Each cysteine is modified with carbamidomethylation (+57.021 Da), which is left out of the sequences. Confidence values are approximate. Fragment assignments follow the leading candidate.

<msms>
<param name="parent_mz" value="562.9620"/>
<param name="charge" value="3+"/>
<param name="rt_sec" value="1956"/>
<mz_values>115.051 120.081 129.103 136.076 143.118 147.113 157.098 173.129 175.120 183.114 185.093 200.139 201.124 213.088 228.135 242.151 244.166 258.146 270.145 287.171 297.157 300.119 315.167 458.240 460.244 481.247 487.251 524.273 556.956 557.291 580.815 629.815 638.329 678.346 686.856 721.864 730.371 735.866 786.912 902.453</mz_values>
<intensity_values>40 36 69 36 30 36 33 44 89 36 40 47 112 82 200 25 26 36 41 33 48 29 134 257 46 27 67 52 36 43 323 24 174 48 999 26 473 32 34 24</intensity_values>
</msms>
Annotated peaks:
175.120 → y1 +R
460.244 → y7++
524.273 → y8++ +Q
580.815 → y9++ +L
638.329 → y10++ +D
686.856 → y11++ +P
730.371 → y12++ +S
487.251 → y12+++
786.912 → y13++ +L
115.051 → b2 +GG
228.135 → b3 +L
315.167 → b4 +S
902.453 → y7-NH3
629.815 → y10-NH3++
678.346 → y11-NH3++
721.864 → y12-NH3++
297.157 → b4-H2O
200.139 → a3
287.171 → a4
556.956 → precursor-H2O+++
157.098 → int. SP-CO
173.129 → int. LS-CO
183.114 → int. LS-H2O
185.093 → int. SP
201.124 → int. LS
213.088 → int. PD
242.151 → int. LQ
258.146 → int. GLS
300.119 → int. SPD
557.291 → precursor-H2O+++ isotope
Suggested sequence: GGLSPDLQSMEQIRR - 99%
Chemical formula: C69H119N23O24S
Explained intensity: 85%
Neutral mass: 1685.864 Da
Order not fixed by the main ion series: S9-R14

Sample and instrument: The sample material stems from Homo sapiens. Conditions of this sample: strain: HUVEC; material: endothelial cell lysate immunoprecipitate; treatment: VEGF; time: 30 min; extract: control IP (mouse IgG); method: nanoLC-MS/MS Q Exactive, label-free DDA. MS2 fragmentation method: HCD.